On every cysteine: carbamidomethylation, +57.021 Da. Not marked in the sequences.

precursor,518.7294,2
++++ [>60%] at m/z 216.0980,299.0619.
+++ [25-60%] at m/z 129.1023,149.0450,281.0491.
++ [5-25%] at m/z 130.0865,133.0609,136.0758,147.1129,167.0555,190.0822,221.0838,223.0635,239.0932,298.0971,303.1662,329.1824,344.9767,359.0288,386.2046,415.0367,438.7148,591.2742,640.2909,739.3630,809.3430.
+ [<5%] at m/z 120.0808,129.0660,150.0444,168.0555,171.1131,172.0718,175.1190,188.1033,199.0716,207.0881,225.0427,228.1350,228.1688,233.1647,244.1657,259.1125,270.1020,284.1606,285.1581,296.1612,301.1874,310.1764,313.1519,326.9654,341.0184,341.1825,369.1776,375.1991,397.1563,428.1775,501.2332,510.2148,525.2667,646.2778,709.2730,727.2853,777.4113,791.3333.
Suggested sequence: CHVDGASYK
How sure: 0.90
Other possibilities: nothing close
Modified residues: only the fixed ones; Molecular formula: C43H65N13O15S; Calculated mass: 1035.4444 Da; Share of listed intensity explained: 19%; Cleavages seen: 6 of 8; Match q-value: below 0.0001; Protein: Uncharacterized protein (A0A8P4KDQ9); Protein positions: 23-31; Precursor neutral mass: 1035.444 Da
Assignments: 129.1023: y1-H2O; 298.0971: b2; 147.1129: y1; 739.3630: y7; 136.0758: immonium Y; 130.0865: y1-NH3; 438.7148: y8(2+); 640.2909: y6; 525.2667: y5; 310.1764: y2; 510.2148: p-NH3(2+); 709.2730: b7-H2O; 727.2853: b7; 270.1020: a2

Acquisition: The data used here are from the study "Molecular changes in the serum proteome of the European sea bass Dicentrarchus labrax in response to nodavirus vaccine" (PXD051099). Sample source (organism): Dicentrarchus labrax. Recorded for this sample: material: blood serum. Proteolysis: trypsin. Note that the instrument was Orbitrap Exploris 480.